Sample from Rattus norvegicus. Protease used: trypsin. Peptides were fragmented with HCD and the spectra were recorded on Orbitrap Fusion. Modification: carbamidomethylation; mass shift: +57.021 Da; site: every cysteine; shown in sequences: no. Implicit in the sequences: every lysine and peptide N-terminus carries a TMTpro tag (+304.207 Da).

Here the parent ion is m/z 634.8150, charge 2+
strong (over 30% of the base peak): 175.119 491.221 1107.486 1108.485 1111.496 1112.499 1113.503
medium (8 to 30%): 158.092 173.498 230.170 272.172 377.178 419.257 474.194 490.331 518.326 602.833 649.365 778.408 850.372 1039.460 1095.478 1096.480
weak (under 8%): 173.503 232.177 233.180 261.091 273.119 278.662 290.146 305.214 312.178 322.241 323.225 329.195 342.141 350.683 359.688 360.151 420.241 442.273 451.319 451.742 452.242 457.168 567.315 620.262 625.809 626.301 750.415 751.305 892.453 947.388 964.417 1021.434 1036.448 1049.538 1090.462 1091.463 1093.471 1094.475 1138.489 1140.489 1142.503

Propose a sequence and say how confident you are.
NVMENSDR
Reliability: high

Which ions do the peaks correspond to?
175.119 = y1 | 491.221 = y4 | 518.326 = b2 | 419.257 = b1 | 649.365 = b3 | 778.408 = b4 | 158.092 = y1-NH3 | 474.194 = y4-NH3 | 850.372 = y7 | 490.331 = a2 | 377.178 = y3 | 751.305 = y6 | 892.453 = b5 | 305.214 = whole tag | 273.119 = y2-NH3 | 625.809 = p-H2O^2+ | 626.301 = p-NH3^2+ | 750.415 = a4 | 290.146 = y2 | 360.151 = y3-NH3 | 620.262 = y5

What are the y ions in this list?
y1, y2, y3, y4, y5, y6 and y7.

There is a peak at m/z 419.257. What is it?
The peak at m/z 419.257 comes from b1, that is, the first residue (N), charge 1+.

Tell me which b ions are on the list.
b1, b2, b3, b4 and b5.

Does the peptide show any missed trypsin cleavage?
No, none.